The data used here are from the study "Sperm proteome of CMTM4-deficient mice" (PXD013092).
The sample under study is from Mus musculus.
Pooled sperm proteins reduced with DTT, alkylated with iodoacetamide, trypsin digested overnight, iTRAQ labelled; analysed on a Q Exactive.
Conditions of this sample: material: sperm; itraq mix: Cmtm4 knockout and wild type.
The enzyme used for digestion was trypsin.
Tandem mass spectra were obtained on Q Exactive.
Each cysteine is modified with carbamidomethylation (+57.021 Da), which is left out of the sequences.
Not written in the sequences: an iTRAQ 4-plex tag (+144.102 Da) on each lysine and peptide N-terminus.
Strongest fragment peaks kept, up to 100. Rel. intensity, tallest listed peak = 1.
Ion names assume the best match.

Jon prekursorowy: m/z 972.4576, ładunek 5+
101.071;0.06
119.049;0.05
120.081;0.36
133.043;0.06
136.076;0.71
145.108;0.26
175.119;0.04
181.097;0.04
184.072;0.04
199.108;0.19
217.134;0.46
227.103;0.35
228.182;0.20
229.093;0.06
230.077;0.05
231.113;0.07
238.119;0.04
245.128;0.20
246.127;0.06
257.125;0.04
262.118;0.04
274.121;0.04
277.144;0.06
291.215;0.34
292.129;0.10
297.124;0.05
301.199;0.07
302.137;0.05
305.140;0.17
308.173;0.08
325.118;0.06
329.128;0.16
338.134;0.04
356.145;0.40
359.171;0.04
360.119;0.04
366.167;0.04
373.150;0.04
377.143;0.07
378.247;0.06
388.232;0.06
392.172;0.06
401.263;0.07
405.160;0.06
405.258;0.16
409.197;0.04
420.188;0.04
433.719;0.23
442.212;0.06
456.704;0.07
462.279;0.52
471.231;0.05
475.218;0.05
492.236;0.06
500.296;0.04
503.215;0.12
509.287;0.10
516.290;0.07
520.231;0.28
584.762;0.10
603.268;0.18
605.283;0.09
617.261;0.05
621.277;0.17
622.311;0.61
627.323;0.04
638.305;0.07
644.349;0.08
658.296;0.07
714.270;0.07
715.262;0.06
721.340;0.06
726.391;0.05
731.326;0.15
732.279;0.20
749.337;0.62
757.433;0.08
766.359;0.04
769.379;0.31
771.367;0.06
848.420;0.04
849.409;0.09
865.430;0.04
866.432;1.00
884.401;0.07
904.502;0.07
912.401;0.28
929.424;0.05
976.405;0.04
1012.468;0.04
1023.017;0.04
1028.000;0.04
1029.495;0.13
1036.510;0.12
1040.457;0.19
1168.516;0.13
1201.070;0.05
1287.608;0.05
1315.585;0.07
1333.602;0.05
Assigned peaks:
m/z 291.215: y1
m/z 405.258: y2
m/z 462.279: y3
m/z 622.311: y4
m/z 769.379: y5
m/z 866.432: y6
m/z 433.719: y6²⁺
m/z 1029.495: y7
m/z 305.140: b1
m/z 392.172: b2
m/z 520.231: b3
m/z 621.277: b4
m/z 749.337: b5
m/z 912.401: b6
m/z 1040.457: b7
m/z 1168.516: b8
m/z 1315.585: b9
m/z 1036.510: b14²⁺
m/z 388.232: y2-NH3
m/z 605.283: y4-NH3
m/z 849.409: y6-NH3
m/z 1012.468: y7-NH3
m/z 603.268: b4-H2O
m/z 731.326: b5-H2O
m/z 1028.000: b14-NH3²⁺
m/z 277.144: a1
m/z 492.236: a3
m/z 721.340: a5
m/z 884.401: a6
m/z 199.108: int(PE-CO)
m/z 217.134: int(PF-CO)
m/z 227.103: int(PE)
m/z 229.093: int(NN)
m/z 230.077: int(ND)
m/z 245.128: int(PF)
m/z 246.127: int(CI-CO)
m/z 257.125: int(QQ)
m/z 262.118: int(FN)
m/z 274.121: int(CI)
m/z 292.129: int(QY)
m/z 329.128: int(PAC)
m/z 338.134: int(PEE-H2O)
m/z 356.145: int(PEE)
m/z 359.171: int(NPF)
m/z 377.143: int(FND)
m/z 401.263: int(QK)
m/z 405.160: int(PFC)
m/z 420.188: int(QYQ)
m/z 442.212: int(PACI)
m/z 503.215: int(FPEE)
m/z 516.290: int(DQK)
m/z 617.261: int(PEEFN)
m/z 644.349: int(QDQK)
m/z 732.279: int(PEEFND)
m/z 101.071: immonium Q
m/z 120.081: immonium F
m/z 133.043: immonium C(cam)
m/z 136.076: immonium Y
m/z 145.108: intact tag
Peptide call: CSQTQYQQFLQDQKPACILNNPFPEEFNDYPFCGNK
Confidence: very likely, 90%
Runners-up: nothing close
Elemental formula: C207[13C]9H317N54[15N]3O65S3 | Theoretical neutral mass: 4857.2627 Da | Precursor error: -2.3 ppm | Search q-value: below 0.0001 | Neutral mass: 4857.252 Da